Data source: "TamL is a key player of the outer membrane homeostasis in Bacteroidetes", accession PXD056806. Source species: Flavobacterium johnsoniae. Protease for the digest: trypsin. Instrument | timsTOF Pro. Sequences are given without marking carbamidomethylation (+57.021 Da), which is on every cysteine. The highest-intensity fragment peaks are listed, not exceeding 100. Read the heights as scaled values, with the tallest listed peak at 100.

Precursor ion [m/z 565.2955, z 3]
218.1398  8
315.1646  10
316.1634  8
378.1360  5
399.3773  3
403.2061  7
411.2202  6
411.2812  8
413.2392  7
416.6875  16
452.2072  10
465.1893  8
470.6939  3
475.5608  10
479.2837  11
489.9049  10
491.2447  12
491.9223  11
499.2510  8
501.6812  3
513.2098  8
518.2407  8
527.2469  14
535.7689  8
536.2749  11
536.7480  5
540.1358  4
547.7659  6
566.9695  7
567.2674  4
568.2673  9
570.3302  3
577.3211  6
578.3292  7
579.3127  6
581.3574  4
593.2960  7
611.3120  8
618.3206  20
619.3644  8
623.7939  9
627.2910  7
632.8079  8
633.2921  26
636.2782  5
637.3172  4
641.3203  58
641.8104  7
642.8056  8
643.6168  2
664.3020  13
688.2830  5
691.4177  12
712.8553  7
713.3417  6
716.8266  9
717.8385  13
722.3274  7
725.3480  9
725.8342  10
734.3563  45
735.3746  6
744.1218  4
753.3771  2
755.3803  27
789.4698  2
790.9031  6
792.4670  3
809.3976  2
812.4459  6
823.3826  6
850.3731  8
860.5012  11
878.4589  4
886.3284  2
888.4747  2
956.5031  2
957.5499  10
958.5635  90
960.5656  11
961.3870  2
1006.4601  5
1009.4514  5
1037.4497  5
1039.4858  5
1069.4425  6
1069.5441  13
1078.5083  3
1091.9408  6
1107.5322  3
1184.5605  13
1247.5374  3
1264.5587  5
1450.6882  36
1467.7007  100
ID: IIWPDNSIHWVEGK
Confidence in the match: confident
Chemical formula: C80H116N20O21; Precursor mass error: +1.3 ppm; Explained intensity: 40%; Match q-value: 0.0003; Taxon: Flavobacterium johnsoniae; Residues the ladder does not order: N6-I8, W10-K14
Annotated peaks: 1467.7007 [y_12]; 641.3203 [y_11++]; 734.3563 [y_12++]; 1450.6882 [y_12-NH3]; 755.3803 [y_6]; 618.3206 [y_5]; 527.2469 [int(PDNSI)]; 664.3020 [int(PDNSIH)]; 1184.5605 [y_10]; 1069.5441 [y_9]; 489.9049 [y_12+++]; 725.8342 [y_12-NH3++]; 315.1646 [y_3-H2O]; 725.3480 [y_12-H2O++]; 632.8079 [y_11-NH3++]; 513.2098 [int(WPDN)]; 790.9031 [y_13++]; 809.3976 [b_7-NH3]